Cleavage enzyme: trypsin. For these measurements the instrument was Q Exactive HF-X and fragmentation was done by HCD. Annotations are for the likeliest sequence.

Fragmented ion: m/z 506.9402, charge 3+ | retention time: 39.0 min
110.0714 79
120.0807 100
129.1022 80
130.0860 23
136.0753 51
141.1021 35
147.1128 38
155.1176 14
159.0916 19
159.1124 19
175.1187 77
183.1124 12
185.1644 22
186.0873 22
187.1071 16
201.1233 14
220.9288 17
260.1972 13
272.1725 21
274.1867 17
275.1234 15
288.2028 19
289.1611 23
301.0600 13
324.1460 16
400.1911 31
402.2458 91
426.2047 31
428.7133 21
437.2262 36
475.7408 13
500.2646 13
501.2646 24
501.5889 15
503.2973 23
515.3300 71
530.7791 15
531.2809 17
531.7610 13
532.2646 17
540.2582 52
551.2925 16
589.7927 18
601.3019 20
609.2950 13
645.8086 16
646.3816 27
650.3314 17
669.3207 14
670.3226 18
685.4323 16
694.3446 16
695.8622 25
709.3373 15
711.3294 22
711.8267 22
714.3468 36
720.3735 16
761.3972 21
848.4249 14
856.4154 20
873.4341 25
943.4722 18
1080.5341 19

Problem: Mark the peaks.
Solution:
175.1187  y1 +R
274.1867  y2 +V
402.2458  y3 +Q
515.3300  y4 +L
646.3816  y5 +M
761.3972  y6 +D
848.4249  y7 +S
695.8622  y12++
873.4341  b8
437.2262  b8++
551.2925  y10-H2O++
856.4154  b8-NH3
428.7133  b8-NH3++
501.2646  p-NH3+++

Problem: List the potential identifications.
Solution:
- KDRLSASDMLQVR	0.99

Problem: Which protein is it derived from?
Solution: WD repeat-containing protein 48 (WDR48, Q8TAF3), residues 582 to 594.

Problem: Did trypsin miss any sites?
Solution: 2 in total, after K1 and R3.

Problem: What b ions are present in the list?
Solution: b8.